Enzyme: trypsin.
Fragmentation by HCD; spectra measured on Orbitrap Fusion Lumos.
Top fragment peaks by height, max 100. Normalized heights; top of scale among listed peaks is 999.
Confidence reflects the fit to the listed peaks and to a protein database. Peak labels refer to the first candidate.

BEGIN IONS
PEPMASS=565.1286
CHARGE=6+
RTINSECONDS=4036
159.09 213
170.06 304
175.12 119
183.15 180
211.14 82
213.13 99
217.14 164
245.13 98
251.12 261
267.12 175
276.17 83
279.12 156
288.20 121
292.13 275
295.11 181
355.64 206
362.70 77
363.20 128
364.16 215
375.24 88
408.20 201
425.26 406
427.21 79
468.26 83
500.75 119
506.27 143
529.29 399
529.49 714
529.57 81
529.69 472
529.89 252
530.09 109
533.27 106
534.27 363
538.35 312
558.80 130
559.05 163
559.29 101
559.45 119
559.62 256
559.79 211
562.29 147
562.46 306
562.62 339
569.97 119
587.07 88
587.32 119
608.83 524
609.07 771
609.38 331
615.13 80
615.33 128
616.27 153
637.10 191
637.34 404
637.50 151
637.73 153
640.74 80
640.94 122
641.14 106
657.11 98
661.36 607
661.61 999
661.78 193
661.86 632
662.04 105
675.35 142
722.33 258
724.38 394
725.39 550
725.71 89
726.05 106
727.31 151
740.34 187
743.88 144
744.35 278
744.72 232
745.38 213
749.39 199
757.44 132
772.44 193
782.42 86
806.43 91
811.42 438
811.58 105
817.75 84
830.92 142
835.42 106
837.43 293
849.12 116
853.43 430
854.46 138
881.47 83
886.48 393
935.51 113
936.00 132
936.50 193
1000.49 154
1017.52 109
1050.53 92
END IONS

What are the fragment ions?
175.12 [y1]; 288.20 [y2]; 425.26 [y3]; 213.13 [y3(2+)]; 538.35 [y4]; 609.38 [y5]; 772.44 [y6]; 935.51 [y7]; 468.26 [y7(2+)]; 1050.53 [y8]; 675.35 [y11(2+)]; 743.88 [y12(2+)]; 725.71 [y18(3+)]; 744.72 [y19(3+)]; 782.42 [y20(3+)]; 811.42 [y21(3+)]; 849.12 [y22(3+)]; 881.47 [y23(3+)]; 616.27 [b5]; 744.35 [b6]; 817.75 [b22(3+)]; 427.21 [b3-NH3]; 727.31 [b6-NH3]; 364.16 [b6-NH3(2+)]; 835.42 [b15-H2O(2+)]; 562.29 [precursor-NH3(6+)]; 159.09 [W immonium]; 562.46 [precursor-NH3(6+) isotope]; 562.62 [precursor-NH3(6+) 2nd isotope]

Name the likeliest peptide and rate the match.
WEKDGQPLSLGPHIEIVHEGLDYYALHIR, almost certain

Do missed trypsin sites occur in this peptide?
It contains 1, located after K3.